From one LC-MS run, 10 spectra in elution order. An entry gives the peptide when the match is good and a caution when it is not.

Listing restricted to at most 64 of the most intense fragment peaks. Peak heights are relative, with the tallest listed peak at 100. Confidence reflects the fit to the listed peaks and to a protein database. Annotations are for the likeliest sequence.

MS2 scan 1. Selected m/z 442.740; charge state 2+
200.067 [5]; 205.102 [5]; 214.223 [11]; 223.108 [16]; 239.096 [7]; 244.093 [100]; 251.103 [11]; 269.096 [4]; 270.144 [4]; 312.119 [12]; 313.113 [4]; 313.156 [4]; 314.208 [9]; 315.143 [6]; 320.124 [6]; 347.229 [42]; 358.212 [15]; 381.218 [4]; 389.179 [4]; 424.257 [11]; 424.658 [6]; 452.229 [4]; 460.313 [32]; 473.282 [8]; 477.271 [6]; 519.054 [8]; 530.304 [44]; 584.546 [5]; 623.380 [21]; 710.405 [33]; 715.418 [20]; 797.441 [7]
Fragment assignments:
347.229 y2 +K(+72.02)K
460.313 y3 +L
623.380 y4 +Y
710.405 y5 +S
797.441 y6 +S
244.093 b3-H2O
223.108 internal SY-CO
251.103 internal SY
314.208 internal LK(+72.02)
477.271 internal YLK(+72.02)
Candidates, best first:
* SSSYLK(+72.02)K, 0.70
* SSSYLKK(+72.02), 0.20
Species: Homo sapiens; Measured neutral mass: 883.465 Da

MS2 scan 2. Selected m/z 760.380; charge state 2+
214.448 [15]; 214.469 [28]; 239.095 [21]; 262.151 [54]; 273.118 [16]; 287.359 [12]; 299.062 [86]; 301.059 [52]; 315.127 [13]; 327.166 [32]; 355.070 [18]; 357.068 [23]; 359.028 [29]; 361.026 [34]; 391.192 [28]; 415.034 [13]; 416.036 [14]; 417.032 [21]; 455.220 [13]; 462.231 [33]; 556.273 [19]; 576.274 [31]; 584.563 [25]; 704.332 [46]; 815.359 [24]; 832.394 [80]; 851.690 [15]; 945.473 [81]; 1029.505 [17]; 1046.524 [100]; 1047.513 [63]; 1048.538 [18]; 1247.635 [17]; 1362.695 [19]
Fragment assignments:
262.151 y2 +SR
391.192 y3 +E
462.231 y4 +A
576.274 y5 +N
704.332 y6 +Q
832.394 y7 +Q
945.473 y8 +L
1046.524 y9 +T
273.118 b4
815.359 y7-NH3
1029.505 y9-NH3
455.220 b5-H2O
556.273 b6-H2O
Candidates, best first:
* GAGSK(+72.02)TLQQNAESR as its M+1 isotope, 0.90
Bonds covered: 9 of 13; Species: Homo sapiens; Measured neutral mass: 1518.745 Da (M+1 peak)

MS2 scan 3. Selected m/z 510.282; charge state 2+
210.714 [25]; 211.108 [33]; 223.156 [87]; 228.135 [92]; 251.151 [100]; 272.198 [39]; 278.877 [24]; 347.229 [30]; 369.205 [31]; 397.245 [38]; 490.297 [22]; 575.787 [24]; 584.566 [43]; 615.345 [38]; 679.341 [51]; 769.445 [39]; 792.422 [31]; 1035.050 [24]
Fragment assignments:
347.229 y2 +K(+72.02)K
679.341 y5 +ANM(+15.99)
792.422 y6 +I
228.135 b2 +LN
615.345 y5-CH4SO
211.108 b2-NH3
Candidates, best first:
* LNIANM(+15.99)K(+72.02)K, 0.30
* none of these, 0.70
Measured neutral mass: 1018.549 Da

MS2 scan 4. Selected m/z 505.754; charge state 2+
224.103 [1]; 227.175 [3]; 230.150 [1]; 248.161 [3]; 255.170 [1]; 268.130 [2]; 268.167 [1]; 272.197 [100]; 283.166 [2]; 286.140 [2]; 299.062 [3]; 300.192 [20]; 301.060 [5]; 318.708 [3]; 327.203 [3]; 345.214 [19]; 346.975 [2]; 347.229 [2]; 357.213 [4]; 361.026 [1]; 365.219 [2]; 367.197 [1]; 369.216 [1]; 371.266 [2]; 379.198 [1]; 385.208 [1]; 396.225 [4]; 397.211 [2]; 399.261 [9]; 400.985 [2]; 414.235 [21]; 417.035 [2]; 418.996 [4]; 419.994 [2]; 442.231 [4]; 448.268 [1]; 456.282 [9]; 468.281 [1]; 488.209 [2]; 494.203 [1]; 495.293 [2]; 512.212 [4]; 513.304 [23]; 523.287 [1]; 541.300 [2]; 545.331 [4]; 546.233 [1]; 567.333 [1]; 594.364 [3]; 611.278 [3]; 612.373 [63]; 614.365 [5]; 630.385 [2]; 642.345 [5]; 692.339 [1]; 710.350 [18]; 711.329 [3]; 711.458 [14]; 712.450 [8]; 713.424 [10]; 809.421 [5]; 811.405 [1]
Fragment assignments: none made
Candidates, best first: unknown
Measured neutral mass: 1009.493 Da

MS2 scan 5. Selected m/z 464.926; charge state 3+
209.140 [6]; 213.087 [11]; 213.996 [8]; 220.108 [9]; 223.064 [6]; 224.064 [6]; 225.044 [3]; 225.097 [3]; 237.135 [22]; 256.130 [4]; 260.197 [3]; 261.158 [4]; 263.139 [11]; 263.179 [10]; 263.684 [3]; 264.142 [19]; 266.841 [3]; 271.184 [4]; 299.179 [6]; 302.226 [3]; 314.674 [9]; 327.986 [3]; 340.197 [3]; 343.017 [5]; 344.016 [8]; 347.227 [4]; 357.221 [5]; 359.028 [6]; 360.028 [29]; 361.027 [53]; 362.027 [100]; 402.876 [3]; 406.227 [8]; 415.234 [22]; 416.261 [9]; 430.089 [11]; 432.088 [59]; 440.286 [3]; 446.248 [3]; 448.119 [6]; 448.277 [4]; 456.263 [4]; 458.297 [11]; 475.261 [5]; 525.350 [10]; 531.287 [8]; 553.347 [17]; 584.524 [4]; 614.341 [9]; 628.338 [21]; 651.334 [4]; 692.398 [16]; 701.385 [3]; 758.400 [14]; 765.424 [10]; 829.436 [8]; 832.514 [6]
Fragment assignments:
416.261 y3 +LQR
531.287 y4 +D
628.338 y5 +P
314.674 y5²⁺
357.221 b2 +K(+72.02)R
553.347 b4 +PV
765.424 b6 +PD
340.197 b2-NH3
525.350 a4
Candidates, best first:
* K(+72.02)RPVPDPDLQR, 0.40
* none of these, 0.60
Measured neutral mass: 1391.756 Da

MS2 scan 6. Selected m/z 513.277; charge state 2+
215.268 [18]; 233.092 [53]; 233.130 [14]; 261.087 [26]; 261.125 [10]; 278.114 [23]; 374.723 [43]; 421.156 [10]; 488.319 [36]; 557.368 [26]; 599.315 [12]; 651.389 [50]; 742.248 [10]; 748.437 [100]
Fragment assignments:
488.319 y3 +LK(+72.02)R
651.389 y4 +Y
748.437 y5 +P
374.723 y5²⁺
278.114 b2 +YN
261.087 b2-NH3
233.130 internal PY-CO
261.125 internal PY
Candidates, best first:
* YNPYLK(+72.02)R, 0.90
Bonds covered: 3 of 6; Species: Homo sapiens; Measured neutral mass: 1024.539 Da

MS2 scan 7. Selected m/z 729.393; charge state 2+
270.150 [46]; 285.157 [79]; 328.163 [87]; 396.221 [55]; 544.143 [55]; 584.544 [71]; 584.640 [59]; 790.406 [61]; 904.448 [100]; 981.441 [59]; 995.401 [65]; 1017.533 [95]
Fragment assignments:
790.406 y7
904.448 y8 +N
1017.533 y9 +I
328.163 b4
285.157 internal NGL
Candidates, best first:
* GVNGLINGK(+72.02)ANSNK, 0.35
* none of these, 0.65
Measured neutral mass: 1456.771 Da

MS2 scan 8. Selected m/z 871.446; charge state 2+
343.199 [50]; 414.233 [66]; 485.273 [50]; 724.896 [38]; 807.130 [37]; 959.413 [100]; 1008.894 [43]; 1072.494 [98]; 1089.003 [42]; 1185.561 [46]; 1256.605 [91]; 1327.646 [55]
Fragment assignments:
959.413 y7
1072.494 y8 +I
1185.561 y9 +L
1256.605 y10 +A
1327.646 y11 +A
414.233 b4
485.273 b5 +A
343.199 internal AAK(+72.02)
Candidates, best first:
* AAAK(+72.02)AALIYTC(+57.02)TVC(+57.02)R as its M+1 isotope, 0.40
* none of these, 0.60
Measured neutral mass: 1740.877 Da (M+1 peak)

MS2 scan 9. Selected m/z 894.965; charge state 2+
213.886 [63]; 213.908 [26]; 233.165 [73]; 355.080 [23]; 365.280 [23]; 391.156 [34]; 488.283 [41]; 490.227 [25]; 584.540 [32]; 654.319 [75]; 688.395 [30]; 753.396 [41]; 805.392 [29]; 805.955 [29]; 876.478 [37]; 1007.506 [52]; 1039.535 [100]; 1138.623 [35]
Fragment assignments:
488.283 y5
688.395 y6 +K(+72.02)
876.478 y8 +ST
1039.535 y9 +Y
1138.623 y10 +V
233.165 a2
490.227 internal DQFV
Candidates, best first:
* FIDQFVYSTK(+72.02)GIGNK, 0.40
* none of these, 0.60
Measured neutral mass: 1787.915 Da

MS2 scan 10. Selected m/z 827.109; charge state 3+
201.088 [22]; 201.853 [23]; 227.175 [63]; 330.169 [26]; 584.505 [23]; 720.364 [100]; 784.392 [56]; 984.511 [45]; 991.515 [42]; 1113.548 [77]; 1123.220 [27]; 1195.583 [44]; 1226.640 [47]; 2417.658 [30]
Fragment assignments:
784.392 y7
984.511 y8 +K(+72.02)
1113.548 y9 +E
1226.640 y10 +I
227.175 b2 +LI
201.088 internal AE
Candidates, best first:
* LIAEQTLQENLIEK(+72.02)GSNLHEK, 0.40
* none of these, 0.60
Measured neutral mass: 2478.305 Da

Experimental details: Sample: Homo sapiens. Sample conditions: strain: HepG2; material: cells; health: hepatoblastoma; genotype: SIRT1 knockout; extract: lysine lactylation peptide enrichment (pan anti-Kla). The digest was prepared with trypsin. The peptide ions were fragmented by HCD; the mass spectrometer was Q Exactive HF.